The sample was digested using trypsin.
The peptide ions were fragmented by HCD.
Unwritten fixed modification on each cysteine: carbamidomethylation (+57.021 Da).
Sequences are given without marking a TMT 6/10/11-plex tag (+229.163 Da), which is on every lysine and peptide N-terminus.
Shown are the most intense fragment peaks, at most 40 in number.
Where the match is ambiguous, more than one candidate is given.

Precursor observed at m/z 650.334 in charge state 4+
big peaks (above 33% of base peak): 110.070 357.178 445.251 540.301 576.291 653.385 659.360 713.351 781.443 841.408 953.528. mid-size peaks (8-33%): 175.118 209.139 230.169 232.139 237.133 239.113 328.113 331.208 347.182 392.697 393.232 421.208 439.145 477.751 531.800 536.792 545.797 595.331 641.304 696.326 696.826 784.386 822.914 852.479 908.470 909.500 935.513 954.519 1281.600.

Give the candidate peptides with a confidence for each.
YFLQATHVQPDDIGAHMNVGR
How sure: firm, 99%

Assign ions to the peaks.
110.070 -> immonium H | 576.291 -> y(5)+ | 953.528 -> b(6)+ | 841.408 -> y(8)+ | 357.178 -> y(6)++ | 445.251 -> y(4)+ | 781.443 -> b(4)+ | 540.301 -> b(2)+ | 713.351 -> y(6)+ | 659.360 -> b(9)++ | 653.385 -> b(3)+ | 230.169 -> tag ion | 545.797 -> b(7)++ | 328.113 -> int PDD | 852.479 -> b(5)+ | 822.914 -> b(12)++ | 696.826 -> y(13)-NH3++ | 696.326 -> y(6)-NH3+ | 477.751 -> y(9)++ | 935.513 -> b(6)-H2O+ | 641.304 -> y(12)++ | 1281.600 -> y(12)+ | 595.331 -> b(8)++ | 175.118 -> y(1)+ | 421.208 -> y(8)++ | 536.792 -> b(7)-H2O++ | 393.232 -> b(1)+ | 784.386 -> y(7)+ | 331.208 -> y(3)+ | 232.139 -> y(2)+ | 209.139 -> int HV-CO | 239.113 -> int TH | 392.697 -> y(7)++ | 237.133 -> int HV

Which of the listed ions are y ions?
y1, y2, y3, y4, y5, y6, y7, y8, y9 and y12.

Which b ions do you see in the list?
b1, b2, b3, b4, b5, b6, b7, b8, b9 and b12.

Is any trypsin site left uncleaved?
There are none.